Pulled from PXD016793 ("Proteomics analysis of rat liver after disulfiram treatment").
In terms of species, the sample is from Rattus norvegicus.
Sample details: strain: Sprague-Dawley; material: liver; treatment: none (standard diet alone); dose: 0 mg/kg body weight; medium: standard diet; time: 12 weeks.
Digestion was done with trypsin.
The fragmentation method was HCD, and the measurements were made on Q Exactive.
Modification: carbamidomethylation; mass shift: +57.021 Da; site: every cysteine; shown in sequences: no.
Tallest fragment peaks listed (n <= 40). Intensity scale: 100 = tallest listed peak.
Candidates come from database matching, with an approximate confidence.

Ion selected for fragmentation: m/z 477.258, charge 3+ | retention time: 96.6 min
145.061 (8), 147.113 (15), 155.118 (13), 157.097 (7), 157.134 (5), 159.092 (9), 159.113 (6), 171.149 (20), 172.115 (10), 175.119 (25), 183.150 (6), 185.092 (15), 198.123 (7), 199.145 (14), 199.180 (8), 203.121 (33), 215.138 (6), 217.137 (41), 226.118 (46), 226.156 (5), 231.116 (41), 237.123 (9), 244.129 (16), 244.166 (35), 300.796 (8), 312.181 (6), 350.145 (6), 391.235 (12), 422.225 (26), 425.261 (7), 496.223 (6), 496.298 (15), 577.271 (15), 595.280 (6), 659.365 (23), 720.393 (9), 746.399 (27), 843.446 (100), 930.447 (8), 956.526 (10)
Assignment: GSVVMIPSYALHR
Estimated probability: 99%
PTMs: none
Chemical formula: C64H104N18O17S
Calculated mass: 1428.7548 Da
Bond coverage: 10 of 12
Observed mass: 1428.752 Da
Identified fragments:
175.12	y(1)
312.18	y(2)
425.26	y(3)
496.30	y(4)
659.37	y(5)
746.40	y(6)
843.45	y(7)
422.23	y(7)(2+)
956.53	y(8)
145.06	b(2)
244.13	b(3)
226.12	b(3)-H2O
157.10	internal PS-CO
171.15	internal VV-CO
185.09	internal PS
199.15	internal VV
203.12	internal VM-CO
231.12	internal VM